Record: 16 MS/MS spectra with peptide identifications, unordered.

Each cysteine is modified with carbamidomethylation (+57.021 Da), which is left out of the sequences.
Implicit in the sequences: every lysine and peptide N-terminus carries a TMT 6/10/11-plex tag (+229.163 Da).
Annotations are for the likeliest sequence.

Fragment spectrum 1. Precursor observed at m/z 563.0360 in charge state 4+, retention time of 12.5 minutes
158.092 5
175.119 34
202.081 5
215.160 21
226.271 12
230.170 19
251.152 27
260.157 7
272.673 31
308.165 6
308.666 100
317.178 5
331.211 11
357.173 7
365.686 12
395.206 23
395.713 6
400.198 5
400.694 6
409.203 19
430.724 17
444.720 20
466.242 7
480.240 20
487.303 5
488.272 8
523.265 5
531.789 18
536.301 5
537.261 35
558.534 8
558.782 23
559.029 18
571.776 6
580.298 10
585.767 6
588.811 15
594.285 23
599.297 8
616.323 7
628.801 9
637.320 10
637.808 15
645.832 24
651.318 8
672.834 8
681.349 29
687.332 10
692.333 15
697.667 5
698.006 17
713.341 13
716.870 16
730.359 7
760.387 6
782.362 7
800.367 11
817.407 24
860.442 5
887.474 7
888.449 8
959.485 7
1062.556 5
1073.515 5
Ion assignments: 158.092: y1-NH3, 175.119: y1, 202.081: int. NS, 230.170: intact tag, 251.152: b2++, 308.666: b3++, 331.211: y3++, 357.173: b4-NH3++, 365.686: b4++, 400.198: b5-H2O++, 400.694: b5-NH3++, 409.203: b5++, 444.720: b6++, 480.240: b7++, 487.303: int. EK, 488.272: y6++, 531.789: y7++, 537.261: b8++, 558.534: precursor-H2O++++, 558.782: precursor-NH3++++, 559.029: precursor-NH3++++ M+1, 580.298: y8-NH3++, 585.767: b9-NH3++, 588.811: y8++, 594.285: b9++, 599.297: b3-NH3, 616.323: b3, 628.801: b10-H2O++, 637.320: y9-NH3++, 645.832: y9++, 672.834: y10-NH3++, 681.349: y10++, 692.333: b15+++, 713.341: b4-NH3, 716.870: y11++, 730.359: b4, 760.387: y12++, 800.367: b5-NH3, 817.407: b5, 887.474: y5-NH3, 959.485: b7, 1073.515: b8
Top hit: RDDNSAANNSANEKER, 0.99
Bond coverage: 11 of 15

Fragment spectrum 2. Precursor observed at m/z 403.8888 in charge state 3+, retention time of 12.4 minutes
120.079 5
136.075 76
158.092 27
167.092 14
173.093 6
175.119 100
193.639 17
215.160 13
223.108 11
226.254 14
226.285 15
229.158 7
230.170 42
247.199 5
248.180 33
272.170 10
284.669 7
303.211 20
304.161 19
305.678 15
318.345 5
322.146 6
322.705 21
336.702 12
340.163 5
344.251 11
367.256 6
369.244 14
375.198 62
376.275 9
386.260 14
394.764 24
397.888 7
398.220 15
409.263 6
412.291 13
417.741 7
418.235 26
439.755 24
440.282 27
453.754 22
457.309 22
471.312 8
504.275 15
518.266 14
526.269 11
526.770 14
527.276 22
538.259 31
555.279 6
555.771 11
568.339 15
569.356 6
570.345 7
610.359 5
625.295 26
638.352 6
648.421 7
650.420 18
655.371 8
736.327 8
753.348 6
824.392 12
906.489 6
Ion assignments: 136.075: immonium Y, 158.092: y1-NH3, 175.119: y1, 193.639: b1++, 229.158: b2++, 230.170: intact tag, 284.669: b3-NH3++, 304.161: y2, 336.702: b4++, 375.198: y3, 397.888: precursor-H2O+++, 398.220: precursor-NH3+++, 418.235: b5++, 440.282: b2-NH3, 453.754: b6++, 457.309: b2, 518.266: b7++, 538.259: y4, 568.339: b3-NH3, 625.295: y5, 655.371: b4-NH3, 736.327: y6-NH3, 753.348: y6, 824.392: y7, 906.489: b6
Top hit: RAQSYAER, 0.99
Bond coverage: 7 of 7

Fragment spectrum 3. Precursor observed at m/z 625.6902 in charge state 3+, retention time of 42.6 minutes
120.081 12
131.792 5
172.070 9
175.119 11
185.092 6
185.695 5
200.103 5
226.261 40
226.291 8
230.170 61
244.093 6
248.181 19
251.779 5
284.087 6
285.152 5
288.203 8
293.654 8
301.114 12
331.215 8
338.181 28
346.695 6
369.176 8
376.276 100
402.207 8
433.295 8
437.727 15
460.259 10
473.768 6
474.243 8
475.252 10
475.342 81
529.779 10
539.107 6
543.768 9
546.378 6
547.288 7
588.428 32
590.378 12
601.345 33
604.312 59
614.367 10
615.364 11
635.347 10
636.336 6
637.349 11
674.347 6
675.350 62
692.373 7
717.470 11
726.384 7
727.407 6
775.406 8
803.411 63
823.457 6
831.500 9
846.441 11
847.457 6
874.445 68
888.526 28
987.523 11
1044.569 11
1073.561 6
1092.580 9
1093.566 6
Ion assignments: 172.070: int. GN, 200.103: int. AQ, 230.170: intact tag, 244.093: int. NE, 301.114: int. GNE, 331.215: b1, 376.276: y1, 460.259: b2, 475.342: y2, 547.288: b3, 588.428: y3, 604.312: b4, 675.350: b5, 717.470: y4, 803.411: b6, 831.500: y5, 874.445: b7, 888.526: y6, 987.523: b8
Top hit: TESGAQALGNELVK, 0.99
Bond coverage: 13 of 13

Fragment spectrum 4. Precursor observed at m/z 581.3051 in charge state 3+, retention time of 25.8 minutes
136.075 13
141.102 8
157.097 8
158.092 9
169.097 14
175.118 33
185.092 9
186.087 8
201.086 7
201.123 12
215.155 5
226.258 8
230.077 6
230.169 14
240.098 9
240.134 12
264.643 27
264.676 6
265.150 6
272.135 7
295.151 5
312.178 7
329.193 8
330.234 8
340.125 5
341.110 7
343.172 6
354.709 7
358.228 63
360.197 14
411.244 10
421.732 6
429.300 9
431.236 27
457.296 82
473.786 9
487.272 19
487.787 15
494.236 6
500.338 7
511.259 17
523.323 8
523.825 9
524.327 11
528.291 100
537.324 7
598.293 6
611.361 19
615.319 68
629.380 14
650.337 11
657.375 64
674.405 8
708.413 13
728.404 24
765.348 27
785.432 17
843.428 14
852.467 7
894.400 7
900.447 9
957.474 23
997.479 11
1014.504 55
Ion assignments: 141.102: int. PA-CO, 157.097: int. SP-CO, 158.092: y1-NH3, 169.097: int. PA, 175.118: y1, 185.092: int. SP, 186.087: int. QG, 201.086: int. AE, 201.123: int. LS, 230.077: int. GGD, 230.169: intact tag, 240.134: int. PAA, 264.643: y5++, 272.135: y2-NH3, 330.234: a1, 343.172: y3-NH3, 358.228: b1, 360.197: y3, 429.300: a2, 431.236: y4, 457.296: b2, 500.338: a3, 511.259: y5-NH3, 528.291: y5, 598.293: y6-NH3, 615.319: y6, 629.380: a4, 657.375: b4, 728.404: y7, 785.432: b5, 843.428: y8, 900.447: y9, 957.474: y10, 997.479: b8-NH3, 1014.504: b8
Top hit: QVAEQGGDLSPAANR, 0.99
Bond coverage: 12 of 14

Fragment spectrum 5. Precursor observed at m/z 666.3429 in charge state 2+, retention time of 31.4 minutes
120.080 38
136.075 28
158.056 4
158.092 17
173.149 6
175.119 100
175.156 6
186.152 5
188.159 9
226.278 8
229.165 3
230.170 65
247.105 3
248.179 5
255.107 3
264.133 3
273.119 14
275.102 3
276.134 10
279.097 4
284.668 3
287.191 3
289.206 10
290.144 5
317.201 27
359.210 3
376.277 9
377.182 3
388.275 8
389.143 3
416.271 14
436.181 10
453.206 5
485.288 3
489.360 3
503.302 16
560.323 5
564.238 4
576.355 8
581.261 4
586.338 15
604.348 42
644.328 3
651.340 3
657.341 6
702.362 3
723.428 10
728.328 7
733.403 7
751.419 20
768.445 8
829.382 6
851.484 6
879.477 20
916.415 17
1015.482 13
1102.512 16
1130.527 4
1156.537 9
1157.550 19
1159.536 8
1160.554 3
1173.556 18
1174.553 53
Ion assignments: 120.080: immonium F, 136.075: immonium Y, 158.092: y1-NH3, 175.119: y1, 230.170: intact tag, 273.119: y2-NH3, 276.134: int. FQ, 279.097: int. YD, 289.206: a1, 290.144: y2, 317.201: b1, 377.182: int. TFQ, 388.275: a2, 416.271: b2, 436.181: y3-NH3, 453.206: y3, 485.288: b3-H2O, 503.302: b3, 564.238: y4-NH3, 576.355: a4, 581.261: y4, 586.338: b4-H2O, 604.348: b4, 657.341: precursor-H2O++, 728.328: y5, 733.403: b5-H2O, 751.419: b5, 829.382: y6, 851.484: a6, 879.477: b6, 916.415: y7, 1015.482: y8
Top hit: SVSTFQYDR, 0.99
Bond coverage: 8 of 8

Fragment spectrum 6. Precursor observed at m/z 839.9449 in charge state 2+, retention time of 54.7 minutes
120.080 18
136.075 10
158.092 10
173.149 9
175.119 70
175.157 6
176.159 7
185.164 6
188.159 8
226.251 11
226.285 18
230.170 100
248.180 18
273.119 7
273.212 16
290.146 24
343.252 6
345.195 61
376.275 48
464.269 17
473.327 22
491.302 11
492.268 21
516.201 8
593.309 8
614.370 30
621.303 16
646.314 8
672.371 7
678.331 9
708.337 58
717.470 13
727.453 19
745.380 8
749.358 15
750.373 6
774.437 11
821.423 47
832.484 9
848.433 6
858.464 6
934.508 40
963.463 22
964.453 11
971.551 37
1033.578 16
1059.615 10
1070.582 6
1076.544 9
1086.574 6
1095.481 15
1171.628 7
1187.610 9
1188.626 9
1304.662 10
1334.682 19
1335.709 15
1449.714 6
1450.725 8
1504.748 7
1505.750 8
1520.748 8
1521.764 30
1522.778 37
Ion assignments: 120.080: immonium F, 158.092: y1-NH3, 175.119: y1, 230.170: intact tag, 273.119: y2-NH3, 290.146: y2, 345.195: b1, 464.269: a2, 492.268: b2, 516.201: y4-NH3, 593.309: b3, 646.314: y5, 708.337: b4, 745.380: y6, 821.423: b5, 858.464: y7, 934.508: b6, 971.551: y8, 1033.578: b7, 1086.574: y9, 1187.610: y10, 1334.682: y11, 1504.748: b11, 1505.750: b11 M+1
Top hit: DFTDLIVINEDR, 0.99
Bond coverage: 9 of 11

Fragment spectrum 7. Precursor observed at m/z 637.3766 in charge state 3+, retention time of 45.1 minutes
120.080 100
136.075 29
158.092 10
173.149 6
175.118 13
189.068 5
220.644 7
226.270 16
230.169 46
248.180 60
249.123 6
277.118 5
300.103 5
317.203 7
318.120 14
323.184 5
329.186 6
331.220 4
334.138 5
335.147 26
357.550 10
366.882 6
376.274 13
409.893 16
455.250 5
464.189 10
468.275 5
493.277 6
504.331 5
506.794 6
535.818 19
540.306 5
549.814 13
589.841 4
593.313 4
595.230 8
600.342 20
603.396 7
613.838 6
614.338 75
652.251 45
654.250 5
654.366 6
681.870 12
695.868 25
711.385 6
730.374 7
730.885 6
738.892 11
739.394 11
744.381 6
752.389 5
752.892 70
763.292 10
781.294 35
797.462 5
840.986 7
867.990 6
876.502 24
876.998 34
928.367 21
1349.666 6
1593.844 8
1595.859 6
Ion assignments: 120.080: immonium F, 230.169: intact tag, 317.203: b1, 376.274: y1, 540.306: b5++, 589.841: b6++, 593.313: b3, 603.396: y3, 654.366: b7++, 711.385: b8++, 797.462: y9++
Top hit: SFEEKVENLK, 0.99
Bond coverage: 7 of 9

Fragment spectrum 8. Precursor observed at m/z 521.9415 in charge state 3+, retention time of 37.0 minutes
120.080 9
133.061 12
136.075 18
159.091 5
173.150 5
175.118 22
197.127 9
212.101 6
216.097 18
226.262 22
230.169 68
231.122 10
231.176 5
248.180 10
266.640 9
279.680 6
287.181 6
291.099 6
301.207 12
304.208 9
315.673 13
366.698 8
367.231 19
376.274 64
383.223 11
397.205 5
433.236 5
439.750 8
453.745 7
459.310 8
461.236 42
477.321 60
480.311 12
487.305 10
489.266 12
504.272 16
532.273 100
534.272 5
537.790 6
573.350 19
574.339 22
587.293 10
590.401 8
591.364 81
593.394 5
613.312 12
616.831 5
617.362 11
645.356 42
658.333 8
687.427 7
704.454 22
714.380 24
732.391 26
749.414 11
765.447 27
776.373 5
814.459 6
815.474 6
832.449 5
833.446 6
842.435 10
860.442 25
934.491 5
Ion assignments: 136.075: immonium Y, 159.091: immonium W, 175.118: y1, 230.169: intact tag, 315.673: b3++, 397.205: b4++, 453.745: b5++, 489.266: b6++, 537.790: b7++, 587.293: y4, 613.312: b3-NH3, 658.333: y5, 776.373: b4-NH3, 934.491: y7
Top hit: ERDYIAPWER, 0.90
Bond coverage: 6 of 9

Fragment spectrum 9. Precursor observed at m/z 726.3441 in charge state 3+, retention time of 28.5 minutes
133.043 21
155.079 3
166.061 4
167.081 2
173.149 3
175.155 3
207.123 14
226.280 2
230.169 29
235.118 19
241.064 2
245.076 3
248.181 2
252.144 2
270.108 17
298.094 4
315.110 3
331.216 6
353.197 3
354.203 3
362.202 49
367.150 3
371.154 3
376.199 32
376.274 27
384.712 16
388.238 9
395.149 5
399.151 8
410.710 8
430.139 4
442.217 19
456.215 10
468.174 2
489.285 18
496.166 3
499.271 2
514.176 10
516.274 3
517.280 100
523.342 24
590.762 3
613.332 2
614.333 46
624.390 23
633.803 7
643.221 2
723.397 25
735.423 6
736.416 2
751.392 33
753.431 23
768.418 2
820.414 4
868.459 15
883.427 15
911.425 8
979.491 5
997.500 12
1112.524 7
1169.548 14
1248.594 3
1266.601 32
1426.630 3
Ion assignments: 133.043: immonium C(cam), 207.123: int. PH-CO, 230.169: intact tag, 235.118: int. PH, 245.076: int. DE, 270.108: int. PGD, 298.094: int. HC, 315.110: int. CPG, 331.216: b1, 376.199: b5++, 376.274: y1, 388.238: b2, 395.149: int. PHC, 399.151: int. PGDE, 430.139: int. CPGD, 456.215: b6++, 489.285: a3, 499.271: b3-H2O, 514.176: int. PGDED, 517.280: b3, 523.342: y2, 590.762: b9++, 614.333: b4, 624.390: y3, 633.803: y9++, 643.221: int. PGDEDE, 723.397: a5, 735.423: y4-H2O, 751.392: b5, 753.431: y4, 868.459: y5, 883.427: a6, 911.425: b6, 979.491: y6-H2O, 997.500: y6, 1112.524: y7, 1169.548: y8, 1248.594: y9-H2O, 1266.601: y9, 1426.630: y10
Top hit: TGEPHCPGDEDETFK, 0.99
Bond coverage: 14 of 14

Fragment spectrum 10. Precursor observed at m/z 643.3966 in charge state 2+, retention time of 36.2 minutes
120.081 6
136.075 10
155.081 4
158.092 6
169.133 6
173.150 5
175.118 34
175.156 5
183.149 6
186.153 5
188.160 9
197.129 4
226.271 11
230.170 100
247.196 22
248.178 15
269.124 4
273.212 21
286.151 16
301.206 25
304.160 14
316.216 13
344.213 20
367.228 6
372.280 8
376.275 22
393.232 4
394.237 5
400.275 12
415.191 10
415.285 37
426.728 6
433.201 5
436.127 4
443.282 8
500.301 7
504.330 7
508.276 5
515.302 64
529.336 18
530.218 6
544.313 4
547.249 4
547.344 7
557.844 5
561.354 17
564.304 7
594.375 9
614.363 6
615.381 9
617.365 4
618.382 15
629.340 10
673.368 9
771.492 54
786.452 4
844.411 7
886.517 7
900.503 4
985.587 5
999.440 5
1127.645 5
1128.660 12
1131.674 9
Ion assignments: 230.170: intact tag, 273.212: a1, 301.206: b1, 372.280: a2, 376.275: y1, 400.275: b2, 504.330: y2, 515.302: b3, 561.354: y3, 771.492: y5, 886.517: y6, 985.587: y7
Top hit: AVDPLGQK, 0.99
Bond coverage: 6 of 7

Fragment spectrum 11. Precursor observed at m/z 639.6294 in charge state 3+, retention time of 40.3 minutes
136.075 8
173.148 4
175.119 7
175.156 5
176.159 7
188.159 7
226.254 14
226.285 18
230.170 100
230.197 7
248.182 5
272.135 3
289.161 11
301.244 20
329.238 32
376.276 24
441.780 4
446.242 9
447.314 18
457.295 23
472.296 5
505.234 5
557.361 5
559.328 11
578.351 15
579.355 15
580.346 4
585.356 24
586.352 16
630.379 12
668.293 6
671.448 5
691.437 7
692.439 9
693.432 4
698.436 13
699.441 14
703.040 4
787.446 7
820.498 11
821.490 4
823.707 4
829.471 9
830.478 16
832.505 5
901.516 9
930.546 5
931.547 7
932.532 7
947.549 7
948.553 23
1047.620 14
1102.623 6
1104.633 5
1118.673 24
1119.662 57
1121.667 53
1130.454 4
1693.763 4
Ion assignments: 136.075: immonium Y, 175.119: y1, 230.170: intact tag, 272.135: y2-NH3, 289.161: y2, 446.242: b2, 505.234: y4, 559.328: b3, 668.293: y5, 787.446: b5, 1130.454: y9
Top hit: SEILDESDMYTDNR, 0.90
Bond coverage: 7 of 13

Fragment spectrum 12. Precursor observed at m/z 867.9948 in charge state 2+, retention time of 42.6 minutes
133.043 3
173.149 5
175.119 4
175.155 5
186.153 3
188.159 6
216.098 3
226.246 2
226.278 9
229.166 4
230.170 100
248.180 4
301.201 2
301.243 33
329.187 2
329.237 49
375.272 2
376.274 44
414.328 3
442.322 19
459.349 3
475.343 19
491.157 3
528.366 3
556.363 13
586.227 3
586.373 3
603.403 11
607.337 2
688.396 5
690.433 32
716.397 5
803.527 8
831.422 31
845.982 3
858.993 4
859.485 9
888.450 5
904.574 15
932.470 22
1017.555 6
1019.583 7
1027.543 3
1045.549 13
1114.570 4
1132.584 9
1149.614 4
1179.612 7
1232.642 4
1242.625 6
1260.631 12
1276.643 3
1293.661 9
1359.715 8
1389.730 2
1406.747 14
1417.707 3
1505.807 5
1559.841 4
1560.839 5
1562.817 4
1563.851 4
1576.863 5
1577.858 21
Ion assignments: 133.043: immonium C(cam), 216.098: int. SQ, 230.170: intact tag, 301.243: a1, 329.237: b1, 376.274: y1, 414.328: a2, 442.322: b2, 475.343: y2, 491.157: int. NCDT, 528.366: a3, 556.363: b3, 586.373: y3-NH3, 603.403: y3, 688.396: a4, 690.433: y4, 716.397: b4, 803.527: y5, 831.422: b5, 858.993: precursor-H2O++, 859.485: precursor-NH3++, 904.574: y6, 932.470: b6, 1017.555: a7, 1019.583: y7, 1027.543: b7-H2O, 1045.549: b7, 1114.570: b8-H2O, 1132.584: b8, 1179.612: y8, 1232.642: a9, 1242.625: b9-H2O, 1260.631: b9, 1276.643: y9-NH3, 1293.661: y9, 1359.715: b10, 1389.730: y10-NH3, 1406.747: y10
Top hit: VLNCDTISQVK, 0.99
Bond coverage: 10 of 10

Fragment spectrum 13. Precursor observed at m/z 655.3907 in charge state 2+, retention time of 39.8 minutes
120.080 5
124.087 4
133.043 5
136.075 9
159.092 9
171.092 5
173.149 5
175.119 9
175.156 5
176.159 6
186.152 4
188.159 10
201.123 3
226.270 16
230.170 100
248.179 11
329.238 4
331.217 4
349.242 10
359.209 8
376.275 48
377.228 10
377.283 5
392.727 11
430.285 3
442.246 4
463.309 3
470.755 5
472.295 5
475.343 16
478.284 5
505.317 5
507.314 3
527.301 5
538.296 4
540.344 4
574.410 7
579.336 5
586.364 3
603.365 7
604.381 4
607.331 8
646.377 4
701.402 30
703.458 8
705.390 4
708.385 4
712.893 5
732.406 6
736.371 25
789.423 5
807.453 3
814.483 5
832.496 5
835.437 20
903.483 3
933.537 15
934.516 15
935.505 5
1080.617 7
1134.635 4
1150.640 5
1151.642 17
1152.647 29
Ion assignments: 120.080: immonium F, 230.170: intact tag, 349.242: a1, 376.275: y1, 475.343: y2, 478.284: b2, 574.410: y3, 579.336: a3, 607.331: b3, 646.377: precursor-H2O++, 703.458: y4, 736.371: b4, 814.483: y5-H2O, 832.496: y5, 835.437: b5, 933.537: y6, 934.516: b6
Top hit: FTEEVVK, 0.99
Bond coverage: 6 of 6

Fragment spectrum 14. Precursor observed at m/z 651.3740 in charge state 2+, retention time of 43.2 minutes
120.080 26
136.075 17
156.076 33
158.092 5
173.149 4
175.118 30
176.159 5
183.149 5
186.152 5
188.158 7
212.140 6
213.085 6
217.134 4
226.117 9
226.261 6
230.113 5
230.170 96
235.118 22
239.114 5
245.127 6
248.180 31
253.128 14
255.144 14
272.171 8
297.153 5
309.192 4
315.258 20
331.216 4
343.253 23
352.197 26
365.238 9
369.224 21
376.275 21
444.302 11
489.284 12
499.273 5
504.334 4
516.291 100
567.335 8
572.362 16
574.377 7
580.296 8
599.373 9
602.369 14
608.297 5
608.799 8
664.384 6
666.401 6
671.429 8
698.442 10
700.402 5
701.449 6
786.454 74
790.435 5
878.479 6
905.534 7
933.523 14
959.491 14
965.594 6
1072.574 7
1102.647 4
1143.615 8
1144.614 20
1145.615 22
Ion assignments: 120.080: immonium F, 158.092: y1-NH3, 175.118: y1, 217.134: int. FP-CO, 230.113: int. TQ, 230.170: intact tag, 245.127: int. FP, 255.144: y2-NH3, 272.171: y2, 315.258: a1, 343.253: b1, 352.197: y3-NH3, 369.224: y3, 444.302: b2, 516.291: y4, 572.362: b3, 671.429: b4, 786.454: b5, 905.534: a6, 933.523: b6, 959.491: y8
Top hit: ITQVDFPPR, 0.99
Bond coverage: 8 of 8

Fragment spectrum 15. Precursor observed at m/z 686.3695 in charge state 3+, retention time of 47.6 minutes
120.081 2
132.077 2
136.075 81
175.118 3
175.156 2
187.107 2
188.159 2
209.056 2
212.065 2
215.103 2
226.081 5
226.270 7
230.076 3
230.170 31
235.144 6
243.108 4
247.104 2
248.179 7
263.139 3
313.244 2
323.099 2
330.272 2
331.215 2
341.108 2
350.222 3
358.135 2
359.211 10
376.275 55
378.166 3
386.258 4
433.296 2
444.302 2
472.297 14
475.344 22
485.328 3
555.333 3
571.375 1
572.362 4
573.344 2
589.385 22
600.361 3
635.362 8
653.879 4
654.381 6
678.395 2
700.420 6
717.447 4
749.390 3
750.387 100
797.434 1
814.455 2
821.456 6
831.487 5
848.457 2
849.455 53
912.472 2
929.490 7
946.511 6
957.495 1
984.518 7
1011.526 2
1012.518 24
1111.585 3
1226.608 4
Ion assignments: 136.075: immonium Y, 187.107: int. DV-CO, 215.103: int. DV, 230.076: int. DN, 230.170: intact tag, 235.144: int. VY-CO, 243.108: int. NQ, 263.139: int. VY, 331.215: a1, 358.135: int. DNQ, 359.211: b1, 376.275: y1, 378.166: int. YDV, 444.302: a2, 472.297: b2, 475.344: y2, 571.375: y3-H2O, 572.362: y3-NH3, 589.385: y3, 635.362: b3, 700.420: y4-NH3, 717.447: y4, 750.387: b4, 814.455: y5-NH3, 821.456: a5, 831.487: y5, 849.455: b5, 929.490: y6-NH3, 946.511: y6, 984.518: a6, 1012.518: b6, 1111.585: b7, 1226.608: b8
Top hit: ELYDVYVDNQNVK, 0.99
Bond coverage: 12 of 12

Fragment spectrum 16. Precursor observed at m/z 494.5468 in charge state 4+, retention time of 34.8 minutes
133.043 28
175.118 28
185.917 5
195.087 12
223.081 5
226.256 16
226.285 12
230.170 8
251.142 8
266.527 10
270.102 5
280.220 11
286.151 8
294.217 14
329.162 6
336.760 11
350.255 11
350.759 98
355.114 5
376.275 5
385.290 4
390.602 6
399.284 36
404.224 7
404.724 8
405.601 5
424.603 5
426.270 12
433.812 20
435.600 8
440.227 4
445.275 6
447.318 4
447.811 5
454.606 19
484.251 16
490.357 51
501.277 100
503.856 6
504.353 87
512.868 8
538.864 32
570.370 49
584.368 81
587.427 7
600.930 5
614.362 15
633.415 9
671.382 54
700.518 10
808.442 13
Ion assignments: 133.043: immonium C(cam), 175.118: y1, 195.087: int. HG, 230.170: intact tag, 251.142: y4++, 286.151: y2-NH3, 294.217: b1++, 350.759: b2++, 399.284: b3++, 404.224: y3, 404.724: y7++, 435.600: b7+++, 447.811: b4++, 454.606: b8+++, 484.251: y4-NH3, 501.277: y4, 504.353: b5++, 584.368: b6++, 587.427: b1, 614.362: y5, 671.382: y6, 808.442: y7
Top hit: KLPPLCHGLPTQR, 0.99
Bond coverage: 11 of 12

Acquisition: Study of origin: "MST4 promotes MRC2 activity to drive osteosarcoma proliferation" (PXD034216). The origin of the sample is Homo sapiens. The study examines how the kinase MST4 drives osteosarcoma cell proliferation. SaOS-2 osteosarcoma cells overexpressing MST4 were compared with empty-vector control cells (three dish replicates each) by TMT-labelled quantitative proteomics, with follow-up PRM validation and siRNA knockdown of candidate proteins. The sample: strain: SaOS-2; material: osteosarcoma cells; tmt mix: MST4 overexpression and empty vector control, three replicates each. The digesting enzyme was trypsin. The fragmentation method was HCD, and the measurements were made on Orbitrap Fusion.